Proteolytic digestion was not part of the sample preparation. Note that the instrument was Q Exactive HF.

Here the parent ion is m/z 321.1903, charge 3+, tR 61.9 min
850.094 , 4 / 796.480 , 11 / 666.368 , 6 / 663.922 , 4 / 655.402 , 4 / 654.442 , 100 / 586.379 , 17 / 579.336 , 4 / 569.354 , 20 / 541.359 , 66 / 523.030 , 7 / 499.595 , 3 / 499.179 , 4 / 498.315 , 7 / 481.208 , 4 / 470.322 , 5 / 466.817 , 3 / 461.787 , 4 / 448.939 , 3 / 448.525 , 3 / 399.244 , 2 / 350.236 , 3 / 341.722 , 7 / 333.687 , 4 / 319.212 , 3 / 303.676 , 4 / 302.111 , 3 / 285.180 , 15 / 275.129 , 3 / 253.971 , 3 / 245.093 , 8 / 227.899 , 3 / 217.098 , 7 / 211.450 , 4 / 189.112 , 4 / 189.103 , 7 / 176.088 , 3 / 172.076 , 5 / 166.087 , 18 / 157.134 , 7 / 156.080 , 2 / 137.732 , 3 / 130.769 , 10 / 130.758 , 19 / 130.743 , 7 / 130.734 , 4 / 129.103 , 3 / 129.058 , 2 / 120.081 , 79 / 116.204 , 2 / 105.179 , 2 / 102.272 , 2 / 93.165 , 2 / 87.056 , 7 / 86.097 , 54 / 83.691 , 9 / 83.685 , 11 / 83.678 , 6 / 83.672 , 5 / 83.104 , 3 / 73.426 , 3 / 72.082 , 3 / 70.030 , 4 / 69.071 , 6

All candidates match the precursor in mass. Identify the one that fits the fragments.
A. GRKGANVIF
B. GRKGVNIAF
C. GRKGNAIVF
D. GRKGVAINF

D = GRKGVAINF.

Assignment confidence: very strong, 98%
Annotated peaks: 72.082 imm(V); 86.097 imm(L/I); 87.056 imm(N); 120.081 imm(F); 166.087 y1; 285.180 b6²⁺; 341.722 b7²⁺; 399.244 b4; 470.322 a5; 498.315 b5; 541.359 a6; 569.354 b6; 796.480 b8